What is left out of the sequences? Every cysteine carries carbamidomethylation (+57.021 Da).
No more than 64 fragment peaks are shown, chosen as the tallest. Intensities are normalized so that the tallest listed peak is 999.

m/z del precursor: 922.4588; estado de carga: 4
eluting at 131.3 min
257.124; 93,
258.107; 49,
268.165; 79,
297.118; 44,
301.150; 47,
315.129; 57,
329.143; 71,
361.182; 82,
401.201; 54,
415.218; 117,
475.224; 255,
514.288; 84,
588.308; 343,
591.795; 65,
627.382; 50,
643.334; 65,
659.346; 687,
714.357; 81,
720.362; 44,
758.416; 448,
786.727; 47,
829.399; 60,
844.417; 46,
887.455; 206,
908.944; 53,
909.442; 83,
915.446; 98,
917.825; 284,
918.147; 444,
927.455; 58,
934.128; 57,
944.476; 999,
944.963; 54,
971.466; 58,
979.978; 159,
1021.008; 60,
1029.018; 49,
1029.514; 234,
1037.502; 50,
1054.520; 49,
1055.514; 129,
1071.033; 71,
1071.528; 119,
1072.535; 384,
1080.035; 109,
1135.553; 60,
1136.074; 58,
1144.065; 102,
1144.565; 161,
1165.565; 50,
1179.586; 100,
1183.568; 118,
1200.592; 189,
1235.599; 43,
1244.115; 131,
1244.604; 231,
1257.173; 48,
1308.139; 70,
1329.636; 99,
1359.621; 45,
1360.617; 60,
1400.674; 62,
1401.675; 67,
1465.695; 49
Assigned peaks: 361.182: y3, 475.224: y4, 588.308: y5, 659.346: y6, 758.416: y7, 887.455: y8, 944.476: y9, 1072.535: y10, 1200.592: y11, 1329.636: y12, 1400.674: y13, 1465.695: y27++, 415.218: b4, 514.288: b5, 643.334: b6, 1244.604: b11, 1359.621: b12, 844.417: b15++, 908.944: b16++, 979.978: b18++, 1029.514: b19++, 1080.035: b20++, 720.362: b20+++, 1144.065: b21++, 1179.586: b22++, 786.727: b22+++, 1244.115: b23++, 1308.139: b24++, 934.128: b26+++, 1071.528: b30+++, 927.455: y9-NH3, 1054.520: y10-H2O, 1055.514: y10-NH3, 1183.568: y11-NH3, 591.795: y11-H2O++, 268.165: b3-H2O, 971.466: b18-NH3++, 1021.008: b19-NH3++, 1071.033: b20-H2O++, 1135.553: b21-NH3++, 1235.599: b23-NH3++, 257.124: internal QQ, 258.107: internal EQ, 297.118: internal ENA-H2O, 301.150: internal TQA, 315.129: internal ENA, 329.143: internal QAE, 401.201: internal TAEV, 909.442: b16++ isotope, 1144.565: b21++ isotope, 1360.617: b12 isotope, 1401.675: y13 isotope
Potential peptides:
  LTAEVENAKCQN[+0.9840]SKLEAAVTQAEQQGEVALNDAR (prob. 60%)
  LTAEVEN[+0.9840]AKCQNSKLEAAVTQAEQQGEVALNDAR (prob. 35%)
The doubt is over which residue is modified.
Observed mass: 3685.806 Da

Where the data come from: Species in the dataset: Homo sapiens and Mus musculus. The digestion used trypsin. Recorded on Q Exactive.